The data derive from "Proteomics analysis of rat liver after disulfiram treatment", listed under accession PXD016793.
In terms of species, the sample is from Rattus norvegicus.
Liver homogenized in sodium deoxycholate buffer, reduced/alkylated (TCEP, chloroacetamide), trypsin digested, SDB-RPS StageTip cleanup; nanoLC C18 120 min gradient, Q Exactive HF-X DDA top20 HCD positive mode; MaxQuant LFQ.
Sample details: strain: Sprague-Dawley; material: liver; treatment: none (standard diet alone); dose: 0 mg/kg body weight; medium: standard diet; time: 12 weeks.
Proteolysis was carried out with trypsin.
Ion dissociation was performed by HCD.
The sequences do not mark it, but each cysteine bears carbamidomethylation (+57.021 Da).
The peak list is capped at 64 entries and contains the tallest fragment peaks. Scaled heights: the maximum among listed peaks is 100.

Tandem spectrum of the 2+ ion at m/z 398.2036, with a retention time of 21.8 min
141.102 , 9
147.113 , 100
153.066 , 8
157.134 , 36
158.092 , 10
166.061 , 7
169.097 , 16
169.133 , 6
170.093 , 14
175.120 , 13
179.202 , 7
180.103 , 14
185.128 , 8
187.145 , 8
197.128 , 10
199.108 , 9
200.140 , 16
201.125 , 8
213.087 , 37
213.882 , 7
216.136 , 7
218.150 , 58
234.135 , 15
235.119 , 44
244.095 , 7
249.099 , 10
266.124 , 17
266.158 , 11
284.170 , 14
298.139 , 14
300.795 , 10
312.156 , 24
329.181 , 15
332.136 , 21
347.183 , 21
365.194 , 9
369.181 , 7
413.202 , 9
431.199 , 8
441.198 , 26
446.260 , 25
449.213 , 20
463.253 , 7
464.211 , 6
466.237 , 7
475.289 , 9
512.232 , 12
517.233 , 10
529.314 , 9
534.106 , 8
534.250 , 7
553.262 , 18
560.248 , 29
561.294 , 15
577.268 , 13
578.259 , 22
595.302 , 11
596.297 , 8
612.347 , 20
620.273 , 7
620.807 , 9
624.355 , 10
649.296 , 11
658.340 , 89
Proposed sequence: HPDVEAK
How sure: very high, 99%
Molecular formula: C34H54N10O12 | Matched intensity: 54% | Bonds covered: 6 of 6 | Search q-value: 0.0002 | Neutral mass: 794.393 Da
Assigned peaks: 147.113 y1; 658.340 y6; 218.150 y2; 235.119 b2; 213.087 int PD; 560.248 b5-H2O; 441.198 int PDVE; 446.260 y4; 312.156 int PDV; 578.259 b5; 332.136 b3-H2O; 449.213 b4; 200.140 y2-H2O; 561.294 y5; 329.181 y3-H2O; 512.232 int PDVEA; 649.296 b6; 431.199 b4-H2O; 201.125 y2-NH3